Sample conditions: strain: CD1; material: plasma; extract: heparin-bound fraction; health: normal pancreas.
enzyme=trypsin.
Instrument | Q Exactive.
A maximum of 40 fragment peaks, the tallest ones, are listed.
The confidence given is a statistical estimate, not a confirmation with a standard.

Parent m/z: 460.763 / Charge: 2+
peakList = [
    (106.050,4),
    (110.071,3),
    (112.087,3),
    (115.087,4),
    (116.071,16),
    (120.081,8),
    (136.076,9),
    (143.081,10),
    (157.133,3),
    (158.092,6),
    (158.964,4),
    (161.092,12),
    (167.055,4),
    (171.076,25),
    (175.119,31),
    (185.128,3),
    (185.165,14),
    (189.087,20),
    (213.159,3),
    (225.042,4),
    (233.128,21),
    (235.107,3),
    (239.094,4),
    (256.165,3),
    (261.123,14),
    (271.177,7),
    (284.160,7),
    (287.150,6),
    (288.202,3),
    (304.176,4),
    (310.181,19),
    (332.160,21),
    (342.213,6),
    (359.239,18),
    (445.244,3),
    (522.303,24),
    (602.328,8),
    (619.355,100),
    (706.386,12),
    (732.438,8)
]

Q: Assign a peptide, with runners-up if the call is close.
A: STIPYALR
Probability: 99%

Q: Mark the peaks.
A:
  175.12 y1
  288.20 y2
  359.24 y3
  522.30 y4
  619.36 y5
  310.18 y5++
  732.44 y6
  189.09 b2
  158.09 y1-NH3
  271.18 y2-NH3
  342.21 y3-NH3
  602.33 y5-NH3
  171.08 b2-H2O
  284.16 b3-H2O
  161.09 a2
  157.13 internal-AL-CO
  185.13 internal-AL
  233.13 internal-PY-CO
  235.11 internal-YA
  261.12 internal-PY
  332.16 internal-PYA
  445.24 internal-IPYA
  112.09 Imm-R-NH3
  136.08 Imm-Y

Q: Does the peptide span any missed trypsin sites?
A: No missed sites.

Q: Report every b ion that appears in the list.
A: b2.

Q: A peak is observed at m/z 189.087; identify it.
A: m/z 189.087, ion b2, the first 2 residues (ST), charge 1+.

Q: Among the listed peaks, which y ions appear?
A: y1, y2, y3, y4, y5 and y6.